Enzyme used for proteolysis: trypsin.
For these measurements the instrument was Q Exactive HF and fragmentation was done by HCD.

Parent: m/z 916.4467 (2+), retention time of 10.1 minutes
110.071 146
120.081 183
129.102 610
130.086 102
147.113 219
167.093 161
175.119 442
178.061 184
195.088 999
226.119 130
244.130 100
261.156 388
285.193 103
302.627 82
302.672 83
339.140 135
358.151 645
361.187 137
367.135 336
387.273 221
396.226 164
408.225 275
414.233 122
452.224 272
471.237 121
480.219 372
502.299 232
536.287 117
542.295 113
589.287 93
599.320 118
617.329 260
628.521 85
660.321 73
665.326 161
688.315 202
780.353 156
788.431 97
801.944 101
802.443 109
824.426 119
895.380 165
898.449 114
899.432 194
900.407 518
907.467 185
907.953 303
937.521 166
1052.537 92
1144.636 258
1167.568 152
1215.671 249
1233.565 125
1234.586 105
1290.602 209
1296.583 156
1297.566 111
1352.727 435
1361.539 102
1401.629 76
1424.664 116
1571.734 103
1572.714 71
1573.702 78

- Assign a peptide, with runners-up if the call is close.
  1. KGVEQGPQIDDEQFNK	0.99

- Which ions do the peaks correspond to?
  - y1-H2O, 129.102
- y2, 261.156
- y3, 408.225
- y1, 147.113
- y11, 1290.602
- immonium F, 120.081
- y7, 895.380
- b4-H2O, 396.226
- y5, 665.326
- y6, 780.353
- b11, 1167.568
- y10, 1233.565
- b4, 414.233
- b8, 824.426
- b6, 599.320
- y4, 536.287
- b13, 1424.664
- b5, 542.295
- b3, 285.193
- b14, 1571.734
- y1-NH3, 130.086
- y2-NH3, 244.130
- b10, 1052.537
- y12-NH3, 1401.629

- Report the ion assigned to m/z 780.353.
  The peak at m/z 780.353 comes from y6, that is, the last 6 residues (DEQFNK), charge 1+.

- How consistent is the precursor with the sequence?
  Calc. m/z 916.4447, error +2.2 ppm.

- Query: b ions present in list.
  b3, b4, b5, b6, b8, b10, b11, b13 and b14.

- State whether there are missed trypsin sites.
  Missed sites: 1, after K1.